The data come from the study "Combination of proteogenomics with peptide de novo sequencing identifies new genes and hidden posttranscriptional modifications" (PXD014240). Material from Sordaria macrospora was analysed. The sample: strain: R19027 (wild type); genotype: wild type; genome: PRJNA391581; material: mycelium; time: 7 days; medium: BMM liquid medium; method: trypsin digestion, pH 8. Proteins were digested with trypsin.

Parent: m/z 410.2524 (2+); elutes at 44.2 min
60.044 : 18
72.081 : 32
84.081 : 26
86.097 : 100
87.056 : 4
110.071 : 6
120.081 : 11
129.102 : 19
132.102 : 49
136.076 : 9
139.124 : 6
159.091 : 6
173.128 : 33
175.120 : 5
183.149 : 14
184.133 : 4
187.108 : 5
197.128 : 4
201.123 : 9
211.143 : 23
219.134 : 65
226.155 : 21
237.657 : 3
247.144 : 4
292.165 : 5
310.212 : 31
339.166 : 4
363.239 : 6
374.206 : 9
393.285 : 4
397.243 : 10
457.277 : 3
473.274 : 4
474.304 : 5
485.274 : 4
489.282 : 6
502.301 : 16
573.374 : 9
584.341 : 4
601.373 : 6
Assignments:
132.102	y1
219.134	y2
292.165	b2
502.301	b4
601.373	b5
201.123	y2-H2O
485.274	b4-NH3
584.341	b5-NH3
474.304	a4
573.374	a5
183.149	int PI-CO
187.108	int VS
211.143	int PI
310.212	int PIV
374.206	int YPI
397.243	int PIVS
473.274	int YPIV
60.044	S immonium
72.081	V immonium
84.081	K-NH3 immonium
86.097	L/I immonium
136.076	Y immonium
Likeliest peptide: KYPIVSI
Conf.: 95%
Not ruled out: none found
Elemental formula: C40H66N8O10 | Calculated monoisotopic mass: 818.4902 Da | Explained intensity: 75% | Bonds covered: 4 of 6 | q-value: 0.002 | Source protein: Enolase (SMACR_00379, A0A8S8ZQ61) | Position in protein: 290-296 | Cleavage: one end was not made by the enzyme | Residues the ladder does not order: K1-Y2, P3-I4